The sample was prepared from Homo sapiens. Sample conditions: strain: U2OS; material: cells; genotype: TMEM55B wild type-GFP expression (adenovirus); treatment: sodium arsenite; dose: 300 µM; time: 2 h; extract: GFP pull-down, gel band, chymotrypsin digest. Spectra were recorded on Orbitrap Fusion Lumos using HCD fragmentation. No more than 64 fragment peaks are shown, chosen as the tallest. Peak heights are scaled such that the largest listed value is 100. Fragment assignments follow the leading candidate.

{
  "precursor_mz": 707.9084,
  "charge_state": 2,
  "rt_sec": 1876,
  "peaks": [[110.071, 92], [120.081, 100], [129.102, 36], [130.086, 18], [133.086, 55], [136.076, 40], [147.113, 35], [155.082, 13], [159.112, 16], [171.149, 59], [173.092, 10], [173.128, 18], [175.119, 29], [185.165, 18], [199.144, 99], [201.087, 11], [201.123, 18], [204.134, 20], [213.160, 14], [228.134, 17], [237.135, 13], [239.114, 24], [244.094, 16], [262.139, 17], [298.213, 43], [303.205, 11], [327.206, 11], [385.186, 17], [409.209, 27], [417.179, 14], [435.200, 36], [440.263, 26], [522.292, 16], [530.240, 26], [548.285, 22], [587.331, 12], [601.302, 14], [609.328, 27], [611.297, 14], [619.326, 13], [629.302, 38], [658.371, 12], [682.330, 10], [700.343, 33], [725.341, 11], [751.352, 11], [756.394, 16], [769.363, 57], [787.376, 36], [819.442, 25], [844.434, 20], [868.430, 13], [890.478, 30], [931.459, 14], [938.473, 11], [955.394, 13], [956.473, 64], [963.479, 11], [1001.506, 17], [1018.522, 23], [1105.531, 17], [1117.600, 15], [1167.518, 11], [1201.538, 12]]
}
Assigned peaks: 129.102 y1-H2O+, 130.086 y1-NH3+, 147.113 y1+, 171.149 a2+, 199.144 b2+, 298.213 b3+, 327.206 internal VVQ, 435.200 y3+, 548.285 y4+, 619.326 y5+, 658.371 y12++, 819.442 y7+, 890.478 y8+, 1001.506 y9-NH3+, 1018.522 y9+, 1117.600 y10+
Sequence: VVVVQAISALC[Carbamidomethyl]QK
Estimated confidence: firm
Mods: carbamidomethylation on C11; Elemental formula: C62H111N17O18S; Theoretical neutral mass: 1413.8014 Da; Error: +0.6 ppm; Bond coverage: 10 of 12; Neutral mass: 1413.802 Da; Order not shown by the fragments: I7-S8, C11-Q12
Probable second peptide in the scan: HTFSGVASVESSSGEAFHVGK (3+, m/z 707.34): 204.134 y2+, 239.114 b2+, 303.205 y3+, 440.263 y4+, 530.240 b5+, 587.331 y5+, 629.302 b6+, 700.343 b7+, 787.376 b8+, 844.434 y8+, 931.459 y9+, 1105.531 y11+